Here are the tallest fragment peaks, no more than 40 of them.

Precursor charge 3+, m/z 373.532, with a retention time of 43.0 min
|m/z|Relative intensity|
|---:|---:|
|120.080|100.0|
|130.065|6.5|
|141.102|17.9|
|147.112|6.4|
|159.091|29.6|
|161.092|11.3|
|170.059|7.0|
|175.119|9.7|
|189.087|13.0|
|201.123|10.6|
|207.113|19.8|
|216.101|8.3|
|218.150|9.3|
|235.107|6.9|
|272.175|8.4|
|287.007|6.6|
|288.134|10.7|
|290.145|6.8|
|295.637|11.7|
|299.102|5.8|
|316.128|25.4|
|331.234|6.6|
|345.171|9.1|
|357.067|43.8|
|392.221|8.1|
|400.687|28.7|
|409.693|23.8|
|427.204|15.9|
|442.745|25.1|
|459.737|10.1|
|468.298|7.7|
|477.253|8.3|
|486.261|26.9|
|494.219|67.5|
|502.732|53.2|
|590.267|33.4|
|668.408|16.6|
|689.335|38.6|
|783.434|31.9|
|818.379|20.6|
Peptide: FSTDSLHIAK, 0.99
Mods: none | Monoisotopic mass: 1117.5768 Da | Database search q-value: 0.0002 | Protein's organism: Schizosaccharomyces pombe | Measured neutral mass: 1117.574 Da | Order taken from the database: S5-H7
Identified fragments: 120.080 (imm. F), 147.112 (y1), 201.123 (y2-NH3), 207.113 (a2), 218.150 (y2), 235.107 (b2), 331.234 (y3), 392.221 (y7²⁺), 442.745 (y8²⁺), 477.253 (y9-H2O²⁺), 486.261 (y9²⁺), 668.408 (y6), 783.434 (y7)

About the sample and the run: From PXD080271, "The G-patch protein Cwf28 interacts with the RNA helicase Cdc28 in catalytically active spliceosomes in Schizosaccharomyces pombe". Sample species: Schizosaccharomyces pombe. Experimental condition: strain: h- cwf28-TAP::KanMX4; genotype: Cwf28 C-terminally TAP-tagged; material: tandem affinity purification eluate from cells; treatment: bait: Cwf28-TAP; medium: YE + 5S, 32 °C; extract: tandem affinity purification, tryptic digest. The digestion used trypsin. The spectra come from LTQ Orbitrap Elite, and fragmentation was by HCD.